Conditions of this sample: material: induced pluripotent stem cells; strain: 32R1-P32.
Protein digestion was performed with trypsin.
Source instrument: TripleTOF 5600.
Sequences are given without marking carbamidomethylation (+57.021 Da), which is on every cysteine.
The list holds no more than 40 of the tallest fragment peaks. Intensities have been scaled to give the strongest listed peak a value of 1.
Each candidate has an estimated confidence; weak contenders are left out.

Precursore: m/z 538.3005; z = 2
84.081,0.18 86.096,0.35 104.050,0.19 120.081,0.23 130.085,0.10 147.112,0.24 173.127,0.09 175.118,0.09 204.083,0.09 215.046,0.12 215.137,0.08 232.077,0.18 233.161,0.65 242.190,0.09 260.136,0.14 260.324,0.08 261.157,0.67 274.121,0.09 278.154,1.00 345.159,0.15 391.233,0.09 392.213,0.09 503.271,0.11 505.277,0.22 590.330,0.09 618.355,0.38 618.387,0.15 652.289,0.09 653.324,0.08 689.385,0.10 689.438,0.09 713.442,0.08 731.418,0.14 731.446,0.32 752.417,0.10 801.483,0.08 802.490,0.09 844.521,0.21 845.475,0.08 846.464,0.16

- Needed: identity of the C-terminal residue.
  Arginine, R.

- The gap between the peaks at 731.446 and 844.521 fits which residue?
  It works out to 113.075, which fits leucine or isoleucine (L/I) (residue mass 113.084).

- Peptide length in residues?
  It contains 9 residues.

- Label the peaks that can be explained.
  86.096 → immonium L/I
175.118 → y1
204.083 → a2
232.077 → b2
345.159 → b3
505.277 → y4
618.355 → y5
713.442 → y6-H2O
731.446 → y6
844.521 → y7

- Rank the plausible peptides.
  ACLILTTQR (99%)

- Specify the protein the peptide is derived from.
  Serine/threonine-protein kinase mTOR (MTOR, P42345), residues 215 to 223.